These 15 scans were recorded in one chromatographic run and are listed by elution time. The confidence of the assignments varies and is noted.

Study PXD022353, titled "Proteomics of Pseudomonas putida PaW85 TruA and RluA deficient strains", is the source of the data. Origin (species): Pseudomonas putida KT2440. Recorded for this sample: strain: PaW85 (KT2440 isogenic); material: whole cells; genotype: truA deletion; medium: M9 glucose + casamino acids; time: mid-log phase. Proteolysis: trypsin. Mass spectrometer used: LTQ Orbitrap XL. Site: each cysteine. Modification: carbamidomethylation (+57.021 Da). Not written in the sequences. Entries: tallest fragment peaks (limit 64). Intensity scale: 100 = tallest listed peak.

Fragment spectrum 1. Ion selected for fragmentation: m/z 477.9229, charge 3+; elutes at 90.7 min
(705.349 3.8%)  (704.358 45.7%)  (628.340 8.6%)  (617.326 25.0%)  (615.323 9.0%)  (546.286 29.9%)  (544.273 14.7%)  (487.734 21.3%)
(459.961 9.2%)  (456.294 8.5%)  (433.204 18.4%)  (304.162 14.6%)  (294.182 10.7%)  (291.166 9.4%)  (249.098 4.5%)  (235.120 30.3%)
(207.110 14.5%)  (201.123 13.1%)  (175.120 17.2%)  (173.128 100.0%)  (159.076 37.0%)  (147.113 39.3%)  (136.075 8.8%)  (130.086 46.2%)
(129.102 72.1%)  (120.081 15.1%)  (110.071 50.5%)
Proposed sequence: QKVEEISALEER at M+1 - high
Source protein: Transcriptional regulator, MerR family (PP_2990, Q88IK9)
Fragment annotation: 704.358 y6, 546.286 y4, 617.326 y5, 433.204 y3, 175.120 y1, 120.081 b2-H2O^2+, 304.162 y2

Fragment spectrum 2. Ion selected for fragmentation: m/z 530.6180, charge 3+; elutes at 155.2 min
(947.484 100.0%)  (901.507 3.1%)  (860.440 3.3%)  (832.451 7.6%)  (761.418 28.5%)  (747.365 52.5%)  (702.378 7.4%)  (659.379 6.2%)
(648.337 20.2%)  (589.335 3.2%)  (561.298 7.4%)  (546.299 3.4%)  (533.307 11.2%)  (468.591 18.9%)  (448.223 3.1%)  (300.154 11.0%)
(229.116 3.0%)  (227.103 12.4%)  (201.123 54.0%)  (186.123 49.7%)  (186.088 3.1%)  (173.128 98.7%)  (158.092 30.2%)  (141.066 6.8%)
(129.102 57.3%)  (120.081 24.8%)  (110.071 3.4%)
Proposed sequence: NAPEYIEIIDKARG at M+1 - fairly high
Source protein: Aminopeptidase (PP_0750, Q88PU8)
Fragment annotation: 158.092 a2, 468.591 y12^3+, 702.378 y12^2+, 659.379 y6, 546.299 y5, 589.335 y10^2+, 901.507 y8, 186.088 b2

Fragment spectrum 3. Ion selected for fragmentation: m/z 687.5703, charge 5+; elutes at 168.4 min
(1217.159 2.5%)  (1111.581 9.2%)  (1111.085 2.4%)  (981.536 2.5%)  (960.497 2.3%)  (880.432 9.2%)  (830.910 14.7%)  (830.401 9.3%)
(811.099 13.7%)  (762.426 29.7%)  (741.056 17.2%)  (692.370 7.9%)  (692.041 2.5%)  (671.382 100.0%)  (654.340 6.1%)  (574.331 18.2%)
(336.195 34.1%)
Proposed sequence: TVQAAAAKDAKAEDIVSPGHIFPLMAQPGGTLAR at M+2 - low
Fragment annotation: 671.382 y7, 336.195 y7^2+, 574.331 y6, 741.056 b22^3+, 811.099 b24^3+, 1111.581 b22^2+ iso1, 692.370 b21^3+ iso1, 654.340 b20^3+, 692.041 b21^3+, 1111.085 b22^2+

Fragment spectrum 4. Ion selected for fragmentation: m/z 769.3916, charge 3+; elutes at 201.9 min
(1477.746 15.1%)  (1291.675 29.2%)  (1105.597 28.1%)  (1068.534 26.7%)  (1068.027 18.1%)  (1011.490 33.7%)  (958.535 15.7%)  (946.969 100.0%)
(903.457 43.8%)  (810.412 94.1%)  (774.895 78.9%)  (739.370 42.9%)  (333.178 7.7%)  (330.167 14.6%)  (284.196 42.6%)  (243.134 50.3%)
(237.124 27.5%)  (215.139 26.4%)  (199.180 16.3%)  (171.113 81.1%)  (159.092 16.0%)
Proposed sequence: AVLESWAAGEWFTSRPAIADK at M+1 - high
Source protein: Aconitate hydratase B (acnB, Q88KF1)
Fragment annotation: 946.969 y17^2+, 810.412 y15^2+, 171.113 b2, 774.895 y14^2+, 243.134 internal LE, 903.457 y16^2+, 739.370 y13^2+, 284.196 b3, 1011.490 y18^2+, 1291.675 y11, 1105.597 y10, 1068.534 y19^2+ iso1, 215.139 internal LE-CO, 1068.027 y19^2+, 159.092 imm(W), 958.535 y9, 1477.746 y13, 330.167 internal LES, 333.178 y3

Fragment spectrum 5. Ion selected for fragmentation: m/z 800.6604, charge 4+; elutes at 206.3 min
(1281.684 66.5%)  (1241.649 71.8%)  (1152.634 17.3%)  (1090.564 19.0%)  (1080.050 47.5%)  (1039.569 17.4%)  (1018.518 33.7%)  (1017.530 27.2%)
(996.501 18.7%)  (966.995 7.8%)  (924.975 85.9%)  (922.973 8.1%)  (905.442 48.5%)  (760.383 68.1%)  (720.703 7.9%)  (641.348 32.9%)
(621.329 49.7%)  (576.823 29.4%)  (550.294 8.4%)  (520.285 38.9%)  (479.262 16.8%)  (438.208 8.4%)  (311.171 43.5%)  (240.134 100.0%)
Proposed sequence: SHNVPELAGLFTSYQVNVPQVDAAIDREK at M+2 - low
Fragment annotation: 1241.649 y11, 621.329 y11^2+, 905.442 b9, 311.171 internal NVP, 1018.518 b10, 1090.564 y19^2+, 438.208 b4, 922.973 y16^2+

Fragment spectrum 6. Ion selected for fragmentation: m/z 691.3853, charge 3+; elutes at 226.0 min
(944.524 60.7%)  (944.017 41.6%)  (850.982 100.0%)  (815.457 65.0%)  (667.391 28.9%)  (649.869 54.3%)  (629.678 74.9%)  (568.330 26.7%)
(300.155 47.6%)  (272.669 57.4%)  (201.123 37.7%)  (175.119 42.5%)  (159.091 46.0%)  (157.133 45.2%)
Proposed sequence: ALDAAGFKGLVNAALDAAARR at M+1 - fairly high
Source protein: Pyrroline-5-carboxylate reductase (proC, Q88GE6)
Fragment annotation: 850.982 y17^2+, 629.678 y19^3+, 815.457 y16^2+, 944.524 b10, 272.669 y5^2+, 300.155 b3, 157.133 a2, 175.119 y1, 944.017 y19^2+

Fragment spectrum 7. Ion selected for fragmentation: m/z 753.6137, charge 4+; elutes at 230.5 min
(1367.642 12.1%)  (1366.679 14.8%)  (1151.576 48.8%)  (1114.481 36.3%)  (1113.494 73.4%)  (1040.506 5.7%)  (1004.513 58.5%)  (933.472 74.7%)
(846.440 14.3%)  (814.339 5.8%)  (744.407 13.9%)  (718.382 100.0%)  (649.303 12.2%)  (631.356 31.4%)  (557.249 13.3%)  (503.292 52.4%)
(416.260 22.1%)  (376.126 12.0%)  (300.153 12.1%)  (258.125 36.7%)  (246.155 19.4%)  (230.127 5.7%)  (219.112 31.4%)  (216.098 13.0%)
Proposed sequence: TWAESNQLADLAALCSQFASQSQSGIAR at M+1 - fairly high
Source protein: Bifunctional protein PutA (PPUN14671_11260, A0AA37VMT1)
Fragment annotation: 718.382 y7, 933.472 y9, 1004.513 y10, 503.292 y5, 1151.576 y11, 258.125 internal WA, 631.356 y6, 219.112 internal FA, 416.260 y4, 246.155 y2, 1366.679 y13, 846.440 y8, 216.098 internal SQ, 300.153 internal LAD, 376.126 internal CSQ, 230.127 internal WA-CO

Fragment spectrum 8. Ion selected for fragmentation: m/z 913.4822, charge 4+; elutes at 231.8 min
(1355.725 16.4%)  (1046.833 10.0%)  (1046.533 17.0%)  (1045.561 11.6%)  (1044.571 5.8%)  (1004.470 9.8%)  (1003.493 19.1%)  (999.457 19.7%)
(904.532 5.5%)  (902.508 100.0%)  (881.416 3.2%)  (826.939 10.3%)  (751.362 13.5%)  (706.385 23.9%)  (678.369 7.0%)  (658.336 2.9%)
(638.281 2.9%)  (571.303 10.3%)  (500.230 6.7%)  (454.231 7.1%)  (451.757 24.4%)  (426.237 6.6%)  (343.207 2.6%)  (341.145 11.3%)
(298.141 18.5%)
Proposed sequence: VIGLNLDGIGGSALTDSSIDVPEAPGEGIPVTYVPAR at M+1 - low
Fragment annotation: 902.508 y8, 451.757 y8^2+, 706.385 y6, 298.141 internal PEA, 1355.725 y13, 341.145 internal PGEG, 826.939 y16^2+, 454.231 internal PGEGI, 678.369 y13^2+, 343.207 y3

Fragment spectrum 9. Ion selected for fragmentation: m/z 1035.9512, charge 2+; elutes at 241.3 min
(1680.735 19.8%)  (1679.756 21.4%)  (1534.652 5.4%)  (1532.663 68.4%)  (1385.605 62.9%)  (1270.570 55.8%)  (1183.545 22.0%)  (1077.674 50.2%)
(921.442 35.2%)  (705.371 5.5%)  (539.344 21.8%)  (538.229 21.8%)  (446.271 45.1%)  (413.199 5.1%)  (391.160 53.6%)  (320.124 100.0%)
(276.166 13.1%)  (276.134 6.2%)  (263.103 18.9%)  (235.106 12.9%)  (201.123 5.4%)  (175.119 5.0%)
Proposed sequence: DFGAFFDSFDSECVGITR at M+1 - high
Source protein: Uncharacterized protein (PP_5495, A0A140FW50)
Fragment annotation: 320.124 b3, 1532.663 y13, 1385.605 y12, 1270.570 y11, 391.160 b4, 446.271 y4, 921.442 y8, 1183.545 y10, 538.229 b5, 1679.756 y14, 263.103 b2, 276.166 y2, 235.106 a2, 276.134 internal FGA, 705.371 y6, 175.119 y1

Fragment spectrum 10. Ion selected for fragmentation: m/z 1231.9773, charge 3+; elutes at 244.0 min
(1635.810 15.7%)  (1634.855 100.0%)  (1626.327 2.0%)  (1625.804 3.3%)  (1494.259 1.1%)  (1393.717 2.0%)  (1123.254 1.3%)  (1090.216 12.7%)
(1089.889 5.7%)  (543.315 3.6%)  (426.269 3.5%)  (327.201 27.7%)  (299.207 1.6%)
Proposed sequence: NVLVPGQSIEMNLEEGPFTQLHGVWVFKPLGEK at M+1 - low
Fragment annotation: 327.201 b3, 1635.810 b15-H2O, 543.315 y5, 426.269 b4, 1625.804 y29-NH3^2+, 299.207 a3

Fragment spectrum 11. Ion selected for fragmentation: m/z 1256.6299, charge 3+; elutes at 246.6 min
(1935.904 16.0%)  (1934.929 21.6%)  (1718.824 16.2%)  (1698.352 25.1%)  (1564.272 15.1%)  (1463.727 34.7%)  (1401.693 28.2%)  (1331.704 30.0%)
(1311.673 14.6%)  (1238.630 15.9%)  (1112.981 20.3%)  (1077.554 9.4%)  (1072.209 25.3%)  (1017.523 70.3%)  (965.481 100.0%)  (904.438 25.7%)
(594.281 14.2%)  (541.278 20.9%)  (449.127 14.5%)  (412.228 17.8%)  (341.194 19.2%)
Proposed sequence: GWKPGNPLDPQTTVGALVDTQQMN[Deamidated]TVLSYIEAGHK at M+1 - low or GWKPGNPLDPQTTVGALVDTQ[Deamidated]QMNTVLSYIEAGHK at M+1 - very low or GWKPGNPLDPQTTVGALVDTQQ[Deamidated]MNTVLSYIEAGHK at M+1 - very low or GWKPGNPLDPQ[Deamidated]TTVGALVDTQQMNTVLSYIEAGHK at M+1 - very low
Source protein: 4-guanidinobutyraldehyde dehydrogenase (kauB, Q88CA3)
Fragment annotation, assuming the first: 965.481 b9, 1017.523 y9, 1463.727 y13, 1401.693 y26^2+, 904.438 y8, 1698.352 y32^2+, 541.278 y5, 341.194 y3, 412.228 y4, 1935.904 y17, 1238.630 y23^2+, 1564.272 y29^2+

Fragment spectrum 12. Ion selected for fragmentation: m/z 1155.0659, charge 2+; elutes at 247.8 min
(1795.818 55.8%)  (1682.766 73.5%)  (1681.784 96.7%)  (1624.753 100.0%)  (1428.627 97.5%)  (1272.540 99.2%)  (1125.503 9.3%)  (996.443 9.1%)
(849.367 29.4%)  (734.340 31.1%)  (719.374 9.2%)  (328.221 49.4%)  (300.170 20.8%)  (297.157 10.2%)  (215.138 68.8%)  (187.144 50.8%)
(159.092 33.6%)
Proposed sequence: TILWNGPVGVFEFDQFGN[Ammonia-loss]GTK - low or TILWNGPVGVFEFDQ[Ammonia-loss]FGNGTK - very low
These differ only in where the modification sits.
Fragment annotation, assuming the first: 1624.753 y15, 1272.540 y11, 1428.627 y13, 1681.784 y16, 215.138 b2, 1795.818 y17, 187.144 a2, 328.221 b3, 159.092 imm(W), 734.340 y7, 849.367 y8, 300.170 internal LW, 996.443 y9

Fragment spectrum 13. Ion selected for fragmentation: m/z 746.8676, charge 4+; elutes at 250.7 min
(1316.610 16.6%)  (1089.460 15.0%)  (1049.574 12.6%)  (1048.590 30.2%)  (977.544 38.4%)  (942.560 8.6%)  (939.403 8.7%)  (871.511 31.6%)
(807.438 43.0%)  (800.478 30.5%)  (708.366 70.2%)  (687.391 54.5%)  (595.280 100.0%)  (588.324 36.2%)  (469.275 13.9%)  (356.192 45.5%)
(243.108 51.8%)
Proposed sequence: QQAADQAHAQWKDVDSDFAALVNLWR at M+1 - low
Fragment annotation: 687.391 y5, 588.324 y4, 871.511 y7, 800.478 y6, 939.403 b17-NH3^2+, 942.560 y8

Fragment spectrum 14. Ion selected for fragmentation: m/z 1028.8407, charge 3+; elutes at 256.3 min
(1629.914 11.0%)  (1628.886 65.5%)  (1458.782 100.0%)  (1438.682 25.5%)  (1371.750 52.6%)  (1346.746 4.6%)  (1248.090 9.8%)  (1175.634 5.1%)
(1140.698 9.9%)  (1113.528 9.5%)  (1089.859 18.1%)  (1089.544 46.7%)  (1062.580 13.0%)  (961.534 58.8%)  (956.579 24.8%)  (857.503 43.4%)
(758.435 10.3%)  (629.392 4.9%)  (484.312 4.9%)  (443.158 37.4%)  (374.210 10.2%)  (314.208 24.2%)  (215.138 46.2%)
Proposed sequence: IGN[Deamidated]PQDDASEMGPMATAQQLAVVEGLVAAAK at M+1 - very low or IGNPQDDASEMGPMATAQQLAVVEGLVAAAK at M+2 - very low or IGNPQDDASEMGPMATAQQ[Deamidated]LAVVEGLVAAAK at M+1 - very low or IGNPQDDASEMGPMATAQ[Deamidated]QLAVVEGLVAAAK at M+1 - very low
The extra dalton could be deamidation or an isotope peak.
Fragment annotation, assuming the first: 857.503 y9, 956.579 y10, 758.435 y8, 1140.698 y12, 629.392 y7

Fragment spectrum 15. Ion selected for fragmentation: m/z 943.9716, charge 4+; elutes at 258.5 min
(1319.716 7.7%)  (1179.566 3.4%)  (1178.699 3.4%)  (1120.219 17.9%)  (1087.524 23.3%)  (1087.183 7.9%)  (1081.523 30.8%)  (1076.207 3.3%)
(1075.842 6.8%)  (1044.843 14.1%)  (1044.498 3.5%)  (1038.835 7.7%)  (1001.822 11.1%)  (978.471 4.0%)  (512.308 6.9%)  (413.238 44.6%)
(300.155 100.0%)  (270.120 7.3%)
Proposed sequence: DLALVQQAFNQWHAESGRPLCQLSVMLAHTVNH at M+2 - low
Fragment annotation: 300.155 b3, 413.238 b4, 1087.524 y28^3+ iso1, 1120.219 y29^3+, 1001.822 y26^3+, 1087.183 y28^3+, 270.120 y2, 512.308 b5, 1044.498 y27^3+